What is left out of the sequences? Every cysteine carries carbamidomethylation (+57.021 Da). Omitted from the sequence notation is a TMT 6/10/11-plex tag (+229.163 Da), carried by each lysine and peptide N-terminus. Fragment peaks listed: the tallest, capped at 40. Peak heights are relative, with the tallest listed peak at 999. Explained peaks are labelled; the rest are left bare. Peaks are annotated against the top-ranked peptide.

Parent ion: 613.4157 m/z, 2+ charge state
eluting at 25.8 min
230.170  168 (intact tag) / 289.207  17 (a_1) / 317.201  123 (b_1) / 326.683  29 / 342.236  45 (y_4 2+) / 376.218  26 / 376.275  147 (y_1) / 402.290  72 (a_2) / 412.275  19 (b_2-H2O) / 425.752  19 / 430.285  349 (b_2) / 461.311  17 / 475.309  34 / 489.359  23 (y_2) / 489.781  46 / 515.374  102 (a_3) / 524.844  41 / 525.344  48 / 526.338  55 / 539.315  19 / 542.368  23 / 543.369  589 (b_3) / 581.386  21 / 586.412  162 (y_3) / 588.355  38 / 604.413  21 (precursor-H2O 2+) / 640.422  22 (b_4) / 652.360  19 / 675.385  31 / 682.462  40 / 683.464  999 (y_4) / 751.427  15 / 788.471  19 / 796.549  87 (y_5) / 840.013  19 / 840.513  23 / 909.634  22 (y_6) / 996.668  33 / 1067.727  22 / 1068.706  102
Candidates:
#1 SLLPPLK (99%)
Modified residues: only the fixed ones | Chemical formula: C53[13C]8H106N10[15N]2O13 | Error: -3.5 ppm | Bonds covered: 6 of 6 | Species: Chaetomium thermophilum | Precursor neutral mass: 1224.817 Da | Order not shown by the fragments: none

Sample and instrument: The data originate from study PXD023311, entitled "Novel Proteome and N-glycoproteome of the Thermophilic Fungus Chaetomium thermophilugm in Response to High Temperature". Source organism: Thermochaetoides thermophila. Conditions of this sample: strain: CGMCC 3.17990; material: mycelium; medium: CCM medium; time: 3 days growth; temperature: 30, 50 and 55 °C mixed in one TMT set; fraction: 14. Protease: trypsin. The measurements used Q Exactive Plus as the mass spectrometer and HCD for fragmentation.